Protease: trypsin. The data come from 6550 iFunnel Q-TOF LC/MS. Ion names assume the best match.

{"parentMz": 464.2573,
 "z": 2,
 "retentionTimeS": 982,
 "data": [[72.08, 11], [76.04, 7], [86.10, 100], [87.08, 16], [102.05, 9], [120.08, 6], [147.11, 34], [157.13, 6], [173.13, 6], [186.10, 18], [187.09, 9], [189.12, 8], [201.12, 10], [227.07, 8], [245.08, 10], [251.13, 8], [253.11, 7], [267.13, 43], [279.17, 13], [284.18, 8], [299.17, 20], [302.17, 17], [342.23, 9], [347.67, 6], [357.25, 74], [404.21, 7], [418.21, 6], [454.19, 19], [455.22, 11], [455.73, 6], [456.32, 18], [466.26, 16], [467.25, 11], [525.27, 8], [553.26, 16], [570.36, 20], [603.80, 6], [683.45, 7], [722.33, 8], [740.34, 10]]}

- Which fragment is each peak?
  357.25 y3 +PIK
456.32 y4 +V
570.36 y5 +N
683.45 y6 +L
342.23 y6^2
245.08 b2 +ED
227.07 b2-H2O
454.19 b4-H2O
553.26 b5-H2O
102.05 a1
72.08 immonium V
86.10 immonium L/I

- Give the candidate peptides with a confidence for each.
  - EDLNVPIK, near certain

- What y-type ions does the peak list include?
  y3, y4, y5 and y6.